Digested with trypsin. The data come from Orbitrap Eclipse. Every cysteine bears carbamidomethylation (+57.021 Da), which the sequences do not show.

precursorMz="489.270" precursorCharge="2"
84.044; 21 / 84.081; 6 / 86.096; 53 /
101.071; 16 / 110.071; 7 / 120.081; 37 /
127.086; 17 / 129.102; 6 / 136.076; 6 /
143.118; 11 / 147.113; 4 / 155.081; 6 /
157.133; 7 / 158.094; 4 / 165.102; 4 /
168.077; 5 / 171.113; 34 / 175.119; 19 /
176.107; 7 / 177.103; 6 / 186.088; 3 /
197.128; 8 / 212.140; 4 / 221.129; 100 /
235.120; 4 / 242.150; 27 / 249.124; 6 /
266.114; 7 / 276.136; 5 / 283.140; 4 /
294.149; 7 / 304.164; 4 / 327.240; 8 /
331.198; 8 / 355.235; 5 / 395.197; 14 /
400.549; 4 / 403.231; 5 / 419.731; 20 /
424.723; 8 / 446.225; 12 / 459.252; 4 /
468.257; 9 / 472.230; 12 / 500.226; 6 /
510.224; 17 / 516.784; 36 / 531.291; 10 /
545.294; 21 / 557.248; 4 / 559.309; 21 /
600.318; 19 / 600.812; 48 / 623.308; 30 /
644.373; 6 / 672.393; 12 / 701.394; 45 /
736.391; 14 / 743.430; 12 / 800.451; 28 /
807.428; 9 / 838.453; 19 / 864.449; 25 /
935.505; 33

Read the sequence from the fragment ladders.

For precursor m/z 489.270 and charge 2+: neutral mass 976.525 Da.

Series: y; read from: C-terminus; start: water plus a proton (19.018):
y1 147.113: +128.095 = K
y2 294.149: +147.036 = M(+15.99)
y3 395.197: +101.048 = T
y4 510.224: +115.027 = D
y5 623.308: +113.084 = L/I
y6 736.391: +113.083 = L/I
y7 807.428: +71.037 = A
y8 864.449: +57.021 = G
Last y -> MH+ (whole peptide): 113.08 = L/I

Stepping through the b ions from the N-terminus, beginning from a proton (1.007):
b2 171.113: +170.106 = a gap consistent with A + V, or G + L/I
b3 242.150: +71.037 = A
b4 355.235: +113.085 = L/I

LGALLDTM[+15.9949]K is the matched peptide, and its calculated mass is 976.526 Da. Note that the steps do not separate L from I.

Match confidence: 0.99
Annotation: 147.113 is y1 +K | 294.149 is y2 +M[+15.9949] | 395.197 is y3 +T | 510.224 is y4 +D | 623.308 is y5 +L | 736.391 is y6 +L | 807.428 is y7 +A | 864.449 is y8 +G | 171.113 is b2 +LG | 242.150 is b3 +A | 355.235 is b4 +L | 129.102 is y1-H2O | 276.136 is y2-H2O | 331.198 is y3-CH4SO | 446.225 is y4-CH4SO | 559.309 is y5-CH4SO | 672.393 is y6-CH4SO | 743.430 is y7-CH4SO | 800.451 is y8-CH4SO | 143.118 is a2 | 327.240 is a4 | 84.081 is immonium K-NH3 | 86.096 is immonium L/I
Further peaks fit a co-eluting peptide: TFQGPPHGIQVER (3+, m/z 489.26): 175.119 is y1 | 249.124 is b2 | 304.164 is y2 | 403.231 is y3 | 531.291 is y4 | 644.373 is y5 | 701.394 is y6 | 838.453 is y7 | 935.505 is y8